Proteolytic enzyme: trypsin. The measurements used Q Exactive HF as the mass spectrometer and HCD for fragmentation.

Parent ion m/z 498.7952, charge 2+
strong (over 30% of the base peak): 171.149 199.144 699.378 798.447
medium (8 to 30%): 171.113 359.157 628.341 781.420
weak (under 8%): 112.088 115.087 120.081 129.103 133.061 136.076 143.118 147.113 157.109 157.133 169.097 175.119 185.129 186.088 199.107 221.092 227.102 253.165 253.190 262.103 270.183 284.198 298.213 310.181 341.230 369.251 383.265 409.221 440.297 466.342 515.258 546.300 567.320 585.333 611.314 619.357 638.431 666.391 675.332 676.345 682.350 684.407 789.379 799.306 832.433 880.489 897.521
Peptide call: VVVAIRPEN (prob. 99%)
PTMs: none
Molecular formula: C44H77N13O13
Monoisotopic mass: 995.5764 Da
Mass error: -0.5 ppm
Cleavages seen: 8 of 8
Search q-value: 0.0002
Neutral mass: 995.576 Da
Peptide ends: one end was not made by the enzyme
Order not shown by the fragments: none
Labelled peaks: y1 at 133.061; y2 at 262.103; y3 at 359.157; y4 at 515.258; y5 at 628.341; y6 at 699.378; y7 at 798.447; y8 at 897.521; b2 at 199.144; b3 at 298.213; b4 at 369.251; b6 at 638.431; y5-NH3 at 611.314; y6-NH3 at 682.350; y7-NH3 at 781.420; y8-NH3 at 880.489; a2 at 171.149; internal-VA-CO at 143.118; internal-AI-CO at 157.133; internal-VA at 171.113; internal-AI at 185.129; internal-PE-CO at 199.107; internal-PE at 227.102; internal-VVA at 270.183; internal-VAI at 284.198; internal-AIR at 341.230; internal-VVAI at 383.265; internal-VAIR at 440.297; immonium R-NH3 at 112.088